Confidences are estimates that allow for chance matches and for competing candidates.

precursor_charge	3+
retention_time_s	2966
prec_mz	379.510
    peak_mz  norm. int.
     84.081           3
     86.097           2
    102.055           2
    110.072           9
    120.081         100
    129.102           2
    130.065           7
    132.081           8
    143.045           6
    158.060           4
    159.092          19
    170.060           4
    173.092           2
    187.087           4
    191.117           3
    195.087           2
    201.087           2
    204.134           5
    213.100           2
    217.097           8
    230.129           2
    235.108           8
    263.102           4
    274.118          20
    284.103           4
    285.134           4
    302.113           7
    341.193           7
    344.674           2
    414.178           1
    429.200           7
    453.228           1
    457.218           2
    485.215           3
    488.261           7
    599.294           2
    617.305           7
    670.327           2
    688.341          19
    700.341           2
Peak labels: 204.134: y2, 341.193: y3, 488.261: y4, 617.305: y5, 688.341: y6, 344.674: y6 2+, 263.102: b2, 129.102: y1-H2O, 599.294: y5-H2O, 670.327: y6-H2O, 429.200: y7-NH3 2+, 235.108: a2, 173.092: int(AE-CO), 195.087: int(HG), 201.087: int(AE), 274.118: int(DW-CO), 285.134: int(FH), 302.113: int(DW), 414.178: int(EFH), 485.215: int(AEFH), 84.081: imm(K-NH3), 102.055: imm(E), 110.072: imm(H), 120.081: imm(F), 159.092: imm(W)
Proposed peptides:
- FDWAEFHGK, secure
Mods: none
Formula: C55H69N13O14
Calculated mass: 1135.5087 Da
Bond coverage: 6 of 8
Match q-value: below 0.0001
Taxon: Paracoccus denitrificans
Observed mass: 1135.508 Da

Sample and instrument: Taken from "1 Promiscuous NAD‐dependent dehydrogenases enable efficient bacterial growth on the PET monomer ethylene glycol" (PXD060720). The analysed material came from Paracoccus denitrificans SD1. Conditions of this sample: material: cells. Protein cleavage by trypsin. Instrument = Orbitrap Exploris 480; fragmentation = HCD.